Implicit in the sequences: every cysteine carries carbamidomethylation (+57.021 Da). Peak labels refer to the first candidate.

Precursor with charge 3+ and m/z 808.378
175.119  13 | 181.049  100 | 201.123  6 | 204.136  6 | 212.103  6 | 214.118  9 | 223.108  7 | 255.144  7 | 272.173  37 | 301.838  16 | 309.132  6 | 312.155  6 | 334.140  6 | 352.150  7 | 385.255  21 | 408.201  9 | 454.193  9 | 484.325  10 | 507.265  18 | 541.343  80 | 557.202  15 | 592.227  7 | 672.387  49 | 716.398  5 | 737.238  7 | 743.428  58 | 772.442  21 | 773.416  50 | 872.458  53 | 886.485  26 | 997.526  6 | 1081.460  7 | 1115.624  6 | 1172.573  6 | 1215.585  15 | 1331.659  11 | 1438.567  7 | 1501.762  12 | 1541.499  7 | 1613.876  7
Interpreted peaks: 175.12 [y1], 223.11 [a2], 255.14 [y2-NH3], 272.17 [y2], 312.16 [int(PDV)], 334.14 [b3-H2O], 352.15 [b3], 385.26 [y3], 484.33 [y4], 541.34 [y5], 672.39 [y6], 743.43 [y7], 872.46 [y8], 1215.59 [y11], 1438.57 [b14]
Match: SYTMGTAGPDVQDDLEAMGVIPR (secure, 99%)
Modifications: none | Bond coverage: 11 of 22 | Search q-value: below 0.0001 | Taxon: Sordaria macrospora | Measured neutral mass: 2422.112 Da | Order taken from the database: S1-T3, M4-Q12

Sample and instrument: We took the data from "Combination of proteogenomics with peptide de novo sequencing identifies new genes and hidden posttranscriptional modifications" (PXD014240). The sample was prepared from Sordaria macrospora. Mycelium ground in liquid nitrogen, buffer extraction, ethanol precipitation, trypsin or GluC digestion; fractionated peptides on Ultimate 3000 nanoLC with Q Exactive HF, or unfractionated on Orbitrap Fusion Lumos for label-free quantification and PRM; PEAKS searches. Experimental condition: strain: R19027 (wild type); genotype: wild type; genome: PRJNA391581; material: mycelium; time: 7 days; medium: BMM liquid medium; method: trypsin digestion, pH 8. The peptides result from digestion with trypsin.